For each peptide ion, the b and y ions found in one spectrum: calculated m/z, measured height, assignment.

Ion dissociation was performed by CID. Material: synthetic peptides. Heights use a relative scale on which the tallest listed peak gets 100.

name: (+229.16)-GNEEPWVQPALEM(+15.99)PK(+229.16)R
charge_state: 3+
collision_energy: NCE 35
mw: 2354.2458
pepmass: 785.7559
moz: [530.277, 593.844, 659.320, 848.974, 942.452, 1041.520, 1169.579]
int: [33, 33, 100, 67, 33, 33, 33]
annotation: ["b3", "y8(2+)", "b4", "y12(2+)", "b6", "b7", "b8"]

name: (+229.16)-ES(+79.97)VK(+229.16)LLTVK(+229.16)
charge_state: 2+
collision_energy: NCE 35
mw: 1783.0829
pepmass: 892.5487
moz: [345.242, 359.213, 376.276, 475.344, 526.211, 548.314, 576.392, 580.413, 604.856, 625.280, 629.947, 689.476, 704.914, 713.446, 802.560, 982.537, 1095.622, 1159.818, 1208.706, 1258.886, 1309.753, 1408.822, 1425.885]
int: [1, 38, 100, 42, 13, 1, 81, 8, 6, 3, 43, 58, 28, 38, 58, 29, 26, 62, 35, 78, 5, 23, 15]
annotation: ["y4(2+)", "b1", "y1", "y2", "b2", "b5(2+)", "y3", "y6(2+)", "b6(2+)", "b3", "y7(2+)", "y4", "b8(2+)", "y8(2+)", "y5", "b4", "b5", "y6", "b6", "y7", "b7", "b8", "y8"]

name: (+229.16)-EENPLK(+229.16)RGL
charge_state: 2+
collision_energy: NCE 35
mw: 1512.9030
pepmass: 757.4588
moz: [345.224, 359.213, 456.813, 488.255, 513.835, 578.356, 585.350, 602.298, 663.401, 691.911, 699.351, 702.482, 812.435, 815.566, 912.619, 1026.662, 1155.705, 1169.693, 1325.794]
int: [6, 31, 15, 55, 82, 96, 23, 50, 100, 53, 8, 52, 8, 3, 57, 56, 22, 8, 2]
annotation: ["y3", "b1", "y6(2+)", "b2", "y7(2+)", "y8(2+)", "b6(2+)", "b3", "b7(2+)", "b8(2+)", "b4", "y4", "b5", "y5", "y6", "y7", "y8", "b6", "b7"]

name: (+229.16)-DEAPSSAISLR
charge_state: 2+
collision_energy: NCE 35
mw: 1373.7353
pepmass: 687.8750
moz: [288.203, 345.197, 375.235, 474.240, 488.319, 545.277, 559.356, 642.330, 646.388, 729.362, 733.420, 816.394, 830.473, 887.431, 901.510, 1000.515, 1030.553, 1087.547, 1200.631]
int: [4, 52, 6, 97, 4, 78, 7, 5, 8, 10, 7, 15, 100, 50, 93, 49, 55, 18, 13]
annotation: ["y2", "b1", "y3", "b2", "y4", "b3", "y5", "b4", "y6", "b5", "y7", "b6", "y8", "b7", "y9", "b8", "y10", "b9", "b10"]

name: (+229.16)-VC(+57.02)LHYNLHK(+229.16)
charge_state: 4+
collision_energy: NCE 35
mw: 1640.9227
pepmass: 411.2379
moz: [257.171, 313.713, 329.239, 347.533, 370.734, 376.276, 385.228, 422.892, 438.571, 451.741, 489.269, 508.763, 513.335, 520.796, 565.305, 577.338, 602.353, 626.419, 657.353, 739.412, 740.462]
int: [29, 9, 6, 25, 32, 100, 5, 10, 4, 44, 28, 100, 20, 47, 65, 4, 25, 2, 2, 4, 4]
annotation: ["y2(2+)", "y3(2+)", "b1", "y6(3+)", "y4(2+)", "y1", "y7(3+)", "b8(3+)", "y8(3+)", "b5(2+)", "b2", "b6(2+)", "y2", "y6(2+)", "b7(2+)", "y7(2+)", "b3", "y3", "y8(2+)", "b4", "y4"]

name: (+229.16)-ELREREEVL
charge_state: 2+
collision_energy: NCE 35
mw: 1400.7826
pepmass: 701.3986
moz: [359.213, 360.213, 379.224, 457.274, 465.754, 472.297, 489.255, 521.796, 586.317, 628.398, 635.851, 645.357, 757.441, 774.399, 913.542, 930.500, 1043.584]
int: [10, 1, 1, 24, 3, 3, 1, 35, 35, 9, 14, 100, 12, 5, 1, 2, 10]
annotation: ["b1", "y3", "b4(2+)", "b5(2+)", "y7(2+)", "b2", "y4", "b6(2+)", "b7(2+)", "b3", "b8(2+)", "y5", "b4", "y6", "b5", "y7", "y8"]

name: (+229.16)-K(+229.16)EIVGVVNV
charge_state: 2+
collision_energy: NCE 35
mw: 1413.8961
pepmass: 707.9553
moz: [232.129, 331.198, 464.815, 493.326, 542.860, 587.428, 592.394, 649.416, 716.471, 829.555, 928.623, 985.645, 1084.713, 1183.781]
int: [1, 1, 10, 23, 56, 1, 66, 100, 2, 5, 7, 3, 10, 7]
annotation: ["y2", "y3", "b4(2+)", "b5(2+)", "b6(2+)", "b1", "b7(2+)", "b8(2+)", "b2", "b3", "b4", "b5", "b6", "b7"]

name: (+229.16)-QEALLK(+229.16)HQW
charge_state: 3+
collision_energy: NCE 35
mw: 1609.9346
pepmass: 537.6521
moz: [333.156, 358.229, 414.240, 470.215, 470.782, 487.271, 527.324, 558.308, 562.843, 571.371, 627.364, 639.900, 671.393, 703.930, 784.477, 827.473]
int: [4, 1, 2, 100, 5, 6, 2, 5, 3, 40, 2, 42, 7, 4, 3, 2]
annotation: ["y2", "b1", "y4(2+)", "y3", "y5(2+)", "b2", "y6(2+)", "b3", "y7(2+)", "b6(2+)", "y8(2+)", "b7(2+)", "b4", "b8(2+)", "b5", "y4"]

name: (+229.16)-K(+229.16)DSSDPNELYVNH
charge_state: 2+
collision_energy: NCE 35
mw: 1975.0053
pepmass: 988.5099
moz: [369.188, 532.251, 544.803, 587.428, 601.825, 645.336, 666.346, 702.455, 722.888, 774.378, 789.487, 804.419, 853.954, 876.519, 888.421, 910.975, 991.546, 1100.501, 1202.642, 1274.565, 1331.684, 1389.592, 1444.768, 1607.832, 1706.900, 1820.943]
int: [3, 8, 1, 8, 2, 7, 18, 40, 42, 2, 3, 63, 50, 7, 3, 100, 38, 2, 4, 12, 12, 2, 14, 12, 16, 6]
annotation: ["y3", "y4", "b6(2+)", "b1", "b7(2+)", "y5", "b8(2+)", "b2", "b9(2+)", "y6", "b3", "b10(2+)", "b11(2+)", "b4", "y7", "b12(2+)", "b5", "y9", "b7", "y11", "b8", "y12", "b9", "b10", "b11", "b12"]

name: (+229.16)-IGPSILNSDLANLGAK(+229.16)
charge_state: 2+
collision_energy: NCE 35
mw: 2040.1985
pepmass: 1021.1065
moz: [343.254, 376.276, 400.276, 447.313, 504.334, 515.808, 559.324, 584.361, 617.418, 697.445, 729.430, 731.461, 772.946, 802.498, 810.529, 821.472, 849.983, 915.582, 924.572, 1011.604, 1030.609, 1117.641, 1126.631, 1231.684, 1239.715, 1310.752, 1344.768, 1424.795, 1457.853, 1537.879, 1594.900, 1641.937, 1665.937, 1698.959]
int: [20, 40, 7, 13, 40, 3, 7, 20, 20, 27, 7, 33, 7, 37, 30, 10, 17, 90, 33, 100, 10, 37, 80, 40, 17, 13, 33, 27, 3, 23, 10, 13, 23, 53]
annotation: ["b1", "y1", "b2", "y2", "y3", "y8(2+)", "y9(2+)", "b4", "y4", "b5", "y12(2+)", "y5", "y13(2+)", "y6", "b6", "y14(2+)", "y15(2+)", "y7", "b7", "b8", "y8", "y9", "b9", "y10", "b10", "b11", "y11", "b12", "y12", "b13", "b14", "y14", "b15", "y15"]

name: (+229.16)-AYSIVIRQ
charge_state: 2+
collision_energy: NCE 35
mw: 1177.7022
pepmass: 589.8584
moz: [301.207, 303.178, 416.262, 464.271, 515.330, 516.824, 551.303, 628.414, 664.387, 715.446, 763.455, 876.539, 878.509]
int: [10, 2, 3, 8, 6, 100, 8, 4, 20, 15, 43, 21, 21]
annotation: ["b1", "y2", "y3", "b2", "y4", "b7(2+)", "b3", "y5", "b4", "y6", "b5", "b6", "y7"]